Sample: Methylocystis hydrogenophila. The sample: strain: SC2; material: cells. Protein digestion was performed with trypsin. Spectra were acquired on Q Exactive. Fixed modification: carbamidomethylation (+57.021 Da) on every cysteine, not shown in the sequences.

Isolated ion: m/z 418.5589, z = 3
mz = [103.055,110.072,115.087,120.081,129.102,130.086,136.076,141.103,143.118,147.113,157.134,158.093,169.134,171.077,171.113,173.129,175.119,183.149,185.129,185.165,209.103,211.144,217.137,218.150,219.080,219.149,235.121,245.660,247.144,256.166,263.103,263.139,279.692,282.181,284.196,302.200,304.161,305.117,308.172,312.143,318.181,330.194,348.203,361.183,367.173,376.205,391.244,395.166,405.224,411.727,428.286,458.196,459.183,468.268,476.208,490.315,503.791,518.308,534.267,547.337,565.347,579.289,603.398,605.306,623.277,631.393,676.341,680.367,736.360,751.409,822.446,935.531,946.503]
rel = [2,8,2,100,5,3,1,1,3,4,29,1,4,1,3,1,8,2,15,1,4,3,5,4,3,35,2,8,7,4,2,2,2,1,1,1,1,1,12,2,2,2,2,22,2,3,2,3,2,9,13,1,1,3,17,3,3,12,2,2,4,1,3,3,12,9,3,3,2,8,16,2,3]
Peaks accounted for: y1 175.119, y2 304.161, y3 361.183, y4 476.208, y5 623.277, y5++ 312.143, y6 736.360, y8 946.503, b2 171.113, b3 308.172, b4 405.224, b5 518.308, b6 631.393, y1-NH3 158.093, y4-H2O 458.196, y4-NH3 459.183, a2 143.118, a5 490.315, a6 603.398, PL-CO internal 183.149, AH internal 209.103, PL internal 211.144, FD internal 263.103, HPL internal 348.203, H immonium 110.072, F immonium 120.081
Candidate peptides:
#1 VAHPLLFDGER, confident
Elemental formula: C57H88N16O16 | Calculated monoisotopic mass: 1252.6564 Da | Mass error: -1.2 ppm | Share of listed intensity explained: 51% | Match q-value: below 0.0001 | Order taken from the database: V1-A2
Probable second peptide in the scan: FVALAADHPLAK, 3+, precursor 418.24. Ions: y1 147.113, y2 218.150, b2 247.144, b3 318.181, y4 428.286, y5 565.347, y6 680.367, y7 751.409, y8 822.446, y9 935.531